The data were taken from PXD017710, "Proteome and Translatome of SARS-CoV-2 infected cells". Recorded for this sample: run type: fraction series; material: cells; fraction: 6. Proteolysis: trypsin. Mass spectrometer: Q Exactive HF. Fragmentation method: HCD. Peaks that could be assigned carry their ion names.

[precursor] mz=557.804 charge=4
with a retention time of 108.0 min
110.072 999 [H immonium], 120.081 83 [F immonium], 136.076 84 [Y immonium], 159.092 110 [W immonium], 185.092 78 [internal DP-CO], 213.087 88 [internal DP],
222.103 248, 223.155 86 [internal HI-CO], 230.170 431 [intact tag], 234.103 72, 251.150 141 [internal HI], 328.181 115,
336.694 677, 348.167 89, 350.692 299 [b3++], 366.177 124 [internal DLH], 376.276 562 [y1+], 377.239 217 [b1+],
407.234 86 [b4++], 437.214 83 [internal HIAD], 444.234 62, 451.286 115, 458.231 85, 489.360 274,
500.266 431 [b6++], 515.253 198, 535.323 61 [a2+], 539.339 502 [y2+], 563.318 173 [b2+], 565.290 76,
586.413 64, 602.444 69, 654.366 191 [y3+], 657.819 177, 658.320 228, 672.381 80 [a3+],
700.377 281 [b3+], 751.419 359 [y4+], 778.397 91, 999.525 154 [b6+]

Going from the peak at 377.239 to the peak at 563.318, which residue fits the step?
They sit 186.079 apart, and that matches tryptophan (W) (residue mass 186.079).

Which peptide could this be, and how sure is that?
[TMT6plex]-FWHIADLHLDPDYK[TMT6plex] (confidence 99%)

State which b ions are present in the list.
b1, b2, b3, b4 and b6.